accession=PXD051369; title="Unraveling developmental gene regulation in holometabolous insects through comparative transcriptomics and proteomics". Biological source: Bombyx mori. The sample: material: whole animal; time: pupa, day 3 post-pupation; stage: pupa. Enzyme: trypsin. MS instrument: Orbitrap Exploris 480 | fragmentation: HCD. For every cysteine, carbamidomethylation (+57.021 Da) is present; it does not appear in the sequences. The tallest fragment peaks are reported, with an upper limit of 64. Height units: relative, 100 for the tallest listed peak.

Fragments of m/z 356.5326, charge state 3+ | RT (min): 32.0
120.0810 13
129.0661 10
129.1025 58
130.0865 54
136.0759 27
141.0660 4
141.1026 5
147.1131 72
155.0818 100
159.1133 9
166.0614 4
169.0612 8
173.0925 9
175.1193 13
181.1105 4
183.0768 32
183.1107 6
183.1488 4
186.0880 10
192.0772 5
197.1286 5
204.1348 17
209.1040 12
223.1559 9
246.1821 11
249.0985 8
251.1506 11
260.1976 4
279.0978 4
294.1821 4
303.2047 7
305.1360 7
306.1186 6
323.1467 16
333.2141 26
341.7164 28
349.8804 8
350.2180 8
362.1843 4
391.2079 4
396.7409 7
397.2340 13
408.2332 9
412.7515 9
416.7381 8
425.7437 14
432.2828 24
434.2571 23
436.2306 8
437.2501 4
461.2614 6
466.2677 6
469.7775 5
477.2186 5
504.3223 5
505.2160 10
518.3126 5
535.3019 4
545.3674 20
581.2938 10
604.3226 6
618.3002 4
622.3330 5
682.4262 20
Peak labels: 129.07 is int AG | 129.10 is y1-H2O | 130.09 is y1-NH3 | 147.11 is y1 | 173.09 is a2 | 183.08 is b2-H2O | 186.09 is int GQ | 223.16 is int HI-CO | 246.18 is y2 | 251.15 is int HI | 323.15 is int GQH | 333.21 is y3 | 341.72 is y6^2+ | 350.22 is int HIV | 396.74 is y7-H2O^2+ | 397.23 is y7-NH3^2+ | 425.74 is y8-NH3^2+ | 432.28 is y4 | 434.26 is y8^2+ | 436.23 is int GQHI | 437.25 is int HIVS | 461.26 is y9-NH3^2+ | 469.78 is y9^2+ | 505.22 is b5-H2O | 545.37 is y5 | 618.30 is b6-H2O | 682.43 is y6
Peptide matches:
* EAGQHIVSVK, 99%
Formula: C46H78N14O15 | Calculated mass: 1066.5771 Da | Precursor error: -1.1 ppm | Intensity explained: 58% | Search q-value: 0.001 | Observed mass: 1066.576 Da | Residues the ladder does not order: G3-Q4